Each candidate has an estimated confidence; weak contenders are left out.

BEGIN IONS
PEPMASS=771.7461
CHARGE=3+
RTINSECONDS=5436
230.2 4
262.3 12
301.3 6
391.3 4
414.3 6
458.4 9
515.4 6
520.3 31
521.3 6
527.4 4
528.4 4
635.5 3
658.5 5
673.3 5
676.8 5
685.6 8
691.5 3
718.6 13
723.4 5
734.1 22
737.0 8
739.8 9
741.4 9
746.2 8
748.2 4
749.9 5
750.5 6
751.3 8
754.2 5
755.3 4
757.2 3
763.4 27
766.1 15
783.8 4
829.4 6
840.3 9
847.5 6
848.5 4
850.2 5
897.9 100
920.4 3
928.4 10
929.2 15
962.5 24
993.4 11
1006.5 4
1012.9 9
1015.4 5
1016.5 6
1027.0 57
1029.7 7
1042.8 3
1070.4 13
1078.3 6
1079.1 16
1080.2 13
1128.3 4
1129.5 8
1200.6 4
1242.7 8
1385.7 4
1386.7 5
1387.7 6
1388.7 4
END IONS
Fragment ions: 262.3 [y2] | 391.3 [y3] | 520.3 [y4] | 635.5 [y5] | 847.5 [y7] | 962.5 [y8] | 928.4 [y16^2] | 993.4 [y17^2] | 458.4 [b2] | 741.4 [b5] | 734.1 [b11^2] | 840.3 [b13^2] | 897.9 [b14^2] | 1027.0 [b16^2] | 1070.4 [b17^2] | 829.4 [y7-H2O] | 723.4 [b5-H2O] | 301.3 [a1] | 527.4 [a3] | 766.1 [precursor-H2O^3] | 521.3 [y4 13C] | 848.5 [y7 13C]
Sequence: [TMT6plex]-VEPSVLQVNRDVLDEESR
How sure: 0.99
Modified residues: a TMT 6/10/11-plex tag on the N-terminus; Molecular formula: C95[13C]4H166N27[15N]O35; Theoretical neutral mass: 2312.2175 Da; Precursor mass error: -0.4 ppm; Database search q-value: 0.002; From protein: Sorting nexin-16 (Snx16, Q8C080); Measured neutral mass: 2312.216 Da

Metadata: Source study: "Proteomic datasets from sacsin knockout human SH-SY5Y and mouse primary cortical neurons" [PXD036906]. Source species: Mus musculus. Protease used: trypsin. Peptides were fragmented with CID. The fragment scans are low resolution (about ±0.5 m/z).